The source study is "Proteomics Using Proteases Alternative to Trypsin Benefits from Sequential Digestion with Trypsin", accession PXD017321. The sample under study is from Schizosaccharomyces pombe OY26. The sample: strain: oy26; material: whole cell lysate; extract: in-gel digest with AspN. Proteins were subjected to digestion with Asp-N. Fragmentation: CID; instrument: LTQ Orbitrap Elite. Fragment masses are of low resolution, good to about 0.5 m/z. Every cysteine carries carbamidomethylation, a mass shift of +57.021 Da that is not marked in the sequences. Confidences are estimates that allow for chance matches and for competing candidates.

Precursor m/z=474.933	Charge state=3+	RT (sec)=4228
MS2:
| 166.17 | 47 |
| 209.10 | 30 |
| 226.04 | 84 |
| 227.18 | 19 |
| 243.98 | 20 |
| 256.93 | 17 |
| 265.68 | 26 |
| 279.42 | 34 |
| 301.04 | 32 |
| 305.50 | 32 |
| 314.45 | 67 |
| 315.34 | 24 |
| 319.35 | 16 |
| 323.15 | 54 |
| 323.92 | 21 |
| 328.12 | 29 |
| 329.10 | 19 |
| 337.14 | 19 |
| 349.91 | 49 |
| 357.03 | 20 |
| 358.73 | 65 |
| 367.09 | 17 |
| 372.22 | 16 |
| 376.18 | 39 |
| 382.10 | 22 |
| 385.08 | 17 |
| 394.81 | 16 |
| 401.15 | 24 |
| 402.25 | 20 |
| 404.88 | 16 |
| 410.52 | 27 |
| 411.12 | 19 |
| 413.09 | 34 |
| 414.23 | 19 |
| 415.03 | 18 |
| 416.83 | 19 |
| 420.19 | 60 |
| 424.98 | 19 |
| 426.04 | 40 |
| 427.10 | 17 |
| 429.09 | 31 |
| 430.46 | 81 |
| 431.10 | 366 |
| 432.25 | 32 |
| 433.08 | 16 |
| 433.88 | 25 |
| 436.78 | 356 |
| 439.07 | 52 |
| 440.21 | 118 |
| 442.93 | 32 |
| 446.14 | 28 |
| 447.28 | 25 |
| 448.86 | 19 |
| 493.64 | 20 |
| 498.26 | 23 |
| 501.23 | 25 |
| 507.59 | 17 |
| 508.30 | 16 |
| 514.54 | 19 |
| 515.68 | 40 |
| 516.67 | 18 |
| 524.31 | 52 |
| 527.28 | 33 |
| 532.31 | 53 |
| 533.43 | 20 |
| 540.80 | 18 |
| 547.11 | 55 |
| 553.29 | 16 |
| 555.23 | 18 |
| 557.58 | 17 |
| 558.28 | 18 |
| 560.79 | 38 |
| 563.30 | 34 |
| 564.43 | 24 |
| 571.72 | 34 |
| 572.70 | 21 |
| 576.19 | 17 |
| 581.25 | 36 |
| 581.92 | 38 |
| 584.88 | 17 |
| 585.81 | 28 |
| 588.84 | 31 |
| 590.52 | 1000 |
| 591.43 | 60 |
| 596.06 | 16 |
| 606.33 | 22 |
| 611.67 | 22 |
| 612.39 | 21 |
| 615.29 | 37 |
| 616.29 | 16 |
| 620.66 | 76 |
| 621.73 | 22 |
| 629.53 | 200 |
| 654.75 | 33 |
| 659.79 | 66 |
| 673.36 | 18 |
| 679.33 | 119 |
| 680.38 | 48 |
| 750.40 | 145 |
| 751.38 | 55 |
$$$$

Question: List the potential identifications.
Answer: DKSRSVAFRPLF
ID confidence: almost certain

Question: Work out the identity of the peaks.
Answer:
226.04  b2-H2O
436.78  y11³⁺
532.31  y4
533.43  y4 13C
590.52  y10²⁺
629.53  b11²⁺
679.33  y5
680.38  y5 13C
750.40  y6
751.38  y6 13C

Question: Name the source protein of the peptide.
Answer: Probable sulfite reductase [NADPH] flavoprotein component (SPCC584.01c, Q09878), residues 391 to 402.

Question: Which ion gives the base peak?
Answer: mz=590.52; ion=y10²⁺; description=the last 10 residues (SRSVAFRPLF), charge 2+